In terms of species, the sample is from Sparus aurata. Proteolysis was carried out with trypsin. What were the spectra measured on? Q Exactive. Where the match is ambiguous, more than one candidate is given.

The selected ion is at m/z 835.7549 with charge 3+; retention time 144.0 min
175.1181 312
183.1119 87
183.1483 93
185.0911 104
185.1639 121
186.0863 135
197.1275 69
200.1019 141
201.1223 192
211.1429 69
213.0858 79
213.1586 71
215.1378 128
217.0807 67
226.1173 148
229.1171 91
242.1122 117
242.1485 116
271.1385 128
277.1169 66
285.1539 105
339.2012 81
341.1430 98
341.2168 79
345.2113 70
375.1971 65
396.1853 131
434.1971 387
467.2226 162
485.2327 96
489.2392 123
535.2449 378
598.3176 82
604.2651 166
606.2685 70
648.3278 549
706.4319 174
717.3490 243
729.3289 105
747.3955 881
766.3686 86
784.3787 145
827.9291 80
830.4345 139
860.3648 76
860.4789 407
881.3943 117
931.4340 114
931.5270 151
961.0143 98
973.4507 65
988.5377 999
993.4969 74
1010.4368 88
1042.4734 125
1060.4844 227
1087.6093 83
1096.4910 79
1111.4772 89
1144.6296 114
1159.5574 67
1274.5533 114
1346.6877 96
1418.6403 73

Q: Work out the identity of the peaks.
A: y1 +R = 175.1181; y4 +GSD = 434.1971; y5 +T = 535.2449; y6 +I = 648.3278; y7 +V = 747.3955; y8 +I = 860.4789; y10 +GA = 988.5377; y11 +V = 1087.6093; y12 +G = 1144.6296; y14 +DS = 1346.6877; b2 +EV = 229.1171; b5 +GQA = 485.2327; b6 +L = 598.3176; b8 +DA = 784.3787; b10 +FE = 1060.4844; b11 +V = 1159.5574; b14 +DSG = 1418.6403; b4-H2O = 396.1853; b5-H2O = 467.2226; b8-H2O = 766.3686; b10-H2O = 1042.4734; a2 = 201.1223; int(IV-CO) = 185.1639; int(GQ) = 186.0863; int(IT-H2O) = 197.1275; int(QA) = 200.1019; int(IV) = 213.1586; int(IT) = 215.1378; int(GAI) = 242.1485; int(FE) = 277.1169; int(VGQ) = 285.1539; int(VGAI) = 341.2168

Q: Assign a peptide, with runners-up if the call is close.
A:
1. EVGQALDAFEVDSGVGAIVITGSDR [confident, 99%]

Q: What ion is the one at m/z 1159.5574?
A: m/z 1159.5574 is assigned as b11, that is, the first 11 residues (EVGQALDAFEV), charge 1+.